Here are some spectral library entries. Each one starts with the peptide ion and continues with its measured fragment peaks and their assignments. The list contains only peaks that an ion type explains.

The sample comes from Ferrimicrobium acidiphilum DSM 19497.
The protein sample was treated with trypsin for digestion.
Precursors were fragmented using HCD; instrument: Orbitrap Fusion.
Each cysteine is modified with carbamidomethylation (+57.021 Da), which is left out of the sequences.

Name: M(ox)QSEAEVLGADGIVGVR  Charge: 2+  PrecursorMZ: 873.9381
[1471.776, 51] = y15
[1453.761, 5] = y15-H2O
[1384.741, 25] = y14
[1366.730, 5] = y14-H2O
[1255.701, 49] = y13
[1184.664, 44] = y12
[1166.654, 4] = y12-H2O
[1055.622, 51] = y11
[956.552, 94] = y10
[904.407, 3] = b8
[886.401, 2] = b8-H2O
[865.428, 4] = prec-NH3^2
[864.937, 3] = prec-H2O^2
[843.469, 100] = y9
[841.936, 3] = prec-CH4SO^2
[840.407, 3] = b8-CH4SO
[791.322, 11] = b7
[786.447, 15] = y8
[773.315, 6] = b7-H2O
[763.328, 3] = a7
[727.328, 2] = b7-CH4SO
[715.409, 14] = y7
[692.256, 14] = b6
[674.247, 6] = b6-H2O
[628.260, 3] = b6-CH4SO
[600.383, 32] = y6
[563.212, 10] = b5
[492.176, 11] = b4
[474.165, 9] = b4-H2O
[430.277, 10] = y4
[363.132, 11] = b3
[345.123, 4] = b3-H2O
[331.208, 11] = y3
[299.135, 2] = b3-CH4SO
[276.100, 27] = b2
[259.074, 7] = b2-NH3
[258.090, 2] = b2-H2O
[212.102, 3] = b2-CH4SO
[175.118, 6] = y1
Probability correct: 99%

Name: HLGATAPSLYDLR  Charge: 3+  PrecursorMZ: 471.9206
[863.463, 42] = y7
[848.465, 5] = b9
[845.454, 20] = y7-H2O
[766.410, 86] = y6
[748.399, 5] = y6-H2O
[735.379, 23] = b8
[717.371, 32] = b8-H2O
[679.379, 46] = y5
[576.266, 12] = internal PSLYD
[566.294, 75] = y4
[551.295, 100] = b6
[549.267, 3] = y4-NH3
[533.284, 33] = b6-H2O
[523.299, 21] = a6
[480.257, 26] = b5
[462.247, 45] = b5-H2O
[452.259, 3] = a5
[432.235, 49] = y7^2
[423.231, 6] = y7-H2O^2
[403.230, 22] = y3
[379.209, 11] = b4
[308.171, 3] = b3
[288.203, 94] = y2
[283.651, 4] = y4^2
[271.177, 3] = y2-NH3
[267.145, 5] = b6-H2O^2
[251.150, 20] = b2
[231.627, 5] = b5-H2O^2
[223.155, 9] = a2
[185.092, 12] = internal PS
[175.119, 11] = y1
[167.081, 7] = internal PS-H2O
[157.097, 8] = internal PS-CO
[136.075, 11] = Imm-Y
Probability correct: 99%

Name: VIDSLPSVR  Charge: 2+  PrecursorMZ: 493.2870
[886.495, 9] = y8
[773.413, 100] = y7
[756.394, 2] = y7-NH3
[755.405, 4] = y7-H2O
[658.388, 27] = y6
[571.355, 6] = y5
[458.272, 36] = y4
[441.245, 5] = y4-NH3
[415.219, 3] = b4
[397.208, 3] = b4-H2O
[328.186, 3] = b3
[316.149, 3] = internal IDS
[298.140, 3] = internal IDS-H2O
[229.118, 2] = internal ID
[213.160, 13] = b2
[185.165, 49] = a2
[175.119, 4] = y1
Probability correct: 99%

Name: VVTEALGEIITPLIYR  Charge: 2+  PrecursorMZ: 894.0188
[1588.900, 8] = y14
[1487.850, 4] = y13
[1358.806, 16] = y12
[1287.771, 39] = y11
[1174.685, 100] = y10
[1156.685, 2] = y10-H2O
[1117.664, 25] = y9
[988.622, 36] = y8
[912.504, 3] = b9
[885.021, 2] = prec-H2O^2
[875.537, 46] = y7
[799.422, 7] = b8
[781.409, 4] = b8-H2O
[762.452, 30] = y6
[670.379, 2] = b7
[661.405, 20] = y5
[613.353, 4] = b6
[595.344, 3] = b6-H2O
[585.361, 1] = a6
[500.271, 11] = b5
[482.257, 5] = b5-H2O
[472.278, 2] = a5
[429.234, 4] = b4
[415.219, 3] = internal TEAL
[411.223, 3] = b4-H2O
[401.204, 11] = internal VTEA
[338.182, 4] = y2
[330.167, 2] = internal VTE
[302.135, 14] = internal TEA
[300.191, 3] = b3
[300.156, 2] = internal LGE
[282.182, 2] = b3-H2O
[231.097, 5] = internal TE
[213.087, 1] = internal TE-H2O
[201.122, 2] = internal VT
[199.144, 4] = b2
[175.119, 3] = y1
[171.148, 4] = a2
Probability correct: 99%